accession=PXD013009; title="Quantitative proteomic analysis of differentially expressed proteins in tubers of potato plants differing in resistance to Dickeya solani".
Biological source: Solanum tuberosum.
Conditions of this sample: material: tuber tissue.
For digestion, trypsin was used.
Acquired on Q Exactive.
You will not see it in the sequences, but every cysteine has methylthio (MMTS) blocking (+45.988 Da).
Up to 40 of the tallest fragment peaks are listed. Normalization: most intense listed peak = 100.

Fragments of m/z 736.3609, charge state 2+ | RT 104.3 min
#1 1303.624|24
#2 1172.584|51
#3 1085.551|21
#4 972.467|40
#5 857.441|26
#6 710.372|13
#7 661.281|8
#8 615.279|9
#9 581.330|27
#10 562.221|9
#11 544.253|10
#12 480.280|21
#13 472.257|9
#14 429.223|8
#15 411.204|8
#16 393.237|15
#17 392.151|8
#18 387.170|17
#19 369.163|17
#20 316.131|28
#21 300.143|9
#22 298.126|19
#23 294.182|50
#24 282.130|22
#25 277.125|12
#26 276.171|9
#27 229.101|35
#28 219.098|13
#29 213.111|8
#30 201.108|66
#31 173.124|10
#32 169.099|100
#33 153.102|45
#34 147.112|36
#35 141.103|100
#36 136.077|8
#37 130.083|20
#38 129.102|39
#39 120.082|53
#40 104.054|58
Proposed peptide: APMSLDFETSVFK
Estimated confidence: near certain, 99%
Next best: none
Modified residues: none
Formula: C67H102N14O21S
Matched intensity: 80%
Bonds covered: 10 of 12
Measured neutral mass: 1470.707 Da
Order not shown by the fragments: A1-P2, S10-V11
Labelled peaks:
m/z 104.054: immonium M
m/z 120.082: immonium F
m/z 129.102: y1-H2O
m/z 141.103: a2
m/z 147.112: y1
m/z 169.099: b2
m/z 201.108: int(PM-CO)
m/z 229.101: int(PM)
m/z 276.171: y2-H2O
m/z 282.130: b3-H2O
m/z 294.182: y2
m/z 316.131: int(PMS)
m/z 369.163: b4-H2O
m/z 387.170: b4
m/z 429.223: y7 2+
m/z 480.280: y4
m/z 581.330: y5
m/z 615.279: b6
m/z 710.372: y6
m/z 857.441: y7
m/z 972.467: y8
m/z 1085.551: y9
m/z 1172.584: y10
m/z 1303.624: y11